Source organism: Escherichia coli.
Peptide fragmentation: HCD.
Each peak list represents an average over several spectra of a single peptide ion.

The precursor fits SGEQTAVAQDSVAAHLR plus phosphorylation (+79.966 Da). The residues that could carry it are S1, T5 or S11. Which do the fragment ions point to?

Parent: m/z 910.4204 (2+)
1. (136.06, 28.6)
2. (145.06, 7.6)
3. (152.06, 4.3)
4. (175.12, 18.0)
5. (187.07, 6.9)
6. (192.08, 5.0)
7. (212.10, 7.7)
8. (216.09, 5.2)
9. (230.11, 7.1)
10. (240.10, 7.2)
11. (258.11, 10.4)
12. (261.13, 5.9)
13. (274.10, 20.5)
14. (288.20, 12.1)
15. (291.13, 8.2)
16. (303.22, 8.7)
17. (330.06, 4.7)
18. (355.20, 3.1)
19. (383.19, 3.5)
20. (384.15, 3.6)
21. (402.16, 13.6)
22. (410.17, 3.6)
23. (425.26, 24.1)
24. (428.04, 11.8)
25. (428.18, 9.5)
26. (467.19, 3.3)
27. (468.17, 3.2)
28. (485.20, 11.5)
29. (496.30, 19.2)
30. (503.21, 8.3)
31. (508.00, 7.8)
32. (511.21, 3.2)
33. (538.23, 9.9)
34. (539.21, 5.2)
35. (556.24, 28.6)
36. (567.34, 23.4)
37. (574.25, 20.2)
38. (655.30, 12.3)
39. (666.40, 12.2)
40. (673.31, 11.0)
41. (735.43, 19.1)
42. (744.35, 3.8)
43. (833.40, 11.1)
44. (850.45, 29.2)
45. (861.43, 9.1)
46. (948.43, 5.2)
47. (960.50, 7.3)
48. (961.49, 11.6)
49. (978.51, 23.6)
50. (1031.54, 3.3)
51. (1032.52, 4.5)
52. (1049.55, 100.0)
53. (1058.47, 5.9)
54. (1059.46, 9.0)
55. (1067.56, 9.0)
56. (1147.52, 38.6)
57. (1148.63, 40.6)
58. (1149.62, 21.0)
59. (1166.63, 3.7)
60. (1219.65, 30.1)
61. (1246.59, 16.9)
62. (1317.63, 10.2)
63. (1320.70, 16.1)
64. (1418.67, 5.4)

The modification is on S11: SGEQTAVAQDS(ph)VAAHLR. When tested against b6 at 574.25, y10 at 1147.52 and y11 at 1246.59, the placement at S11 holds and the placement at T5 does not. Modification at S11 explains b3 at 274.10, b6 at 574.25 and y10 at 1147.52; modification at S1 does not.

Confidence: 99%
Interpreted peaks:
m/z 145.06: b2
m/z 175.12: y1
m/z 187.07: internal GE
m/z 212.10: internal QT-H2O
m/z 230.11: internal QT
m/z 240.10: internal EQ-H2O
m/z 258.11: internal EQ
m/z 274.10: b3
m/z 288.20: y2
m/z 384.15: b4-H2O
m/z 402.16: b4
m/z 425.26: y3
m/z 485.20: b5-H2O
m/z 496.30: y4
m/z 503.21: b5
m/z 556.24: b6-H2O
m/z 567.34: y5
m/z 574.25: b6
m/z 655.30: b7-H2O
m/z 666.40: y6
m/z 673.31: b7
m/z 735.43: y7-H3PO4
m/z 744.35: b8
m/z 833.40: y7
m/z 850.45: y8-H3PO4
m/z 861.43: precursor-H3PO4^2+
m/z 948.43: y8
m/z 978.51: y9-H3PO4
m/z 1049.55: y10-H3PO4
m/z 1058.47: y9-H2O
m/z 1059.46: y9-NH3
m/z 1147.52: y10
m/z 1219.65: y12-H3PO4
m/z 1246.59: y11
m/z 1317.63: y12
m/z 1320.70: y13-H3PO4
m/z 1418.67: y13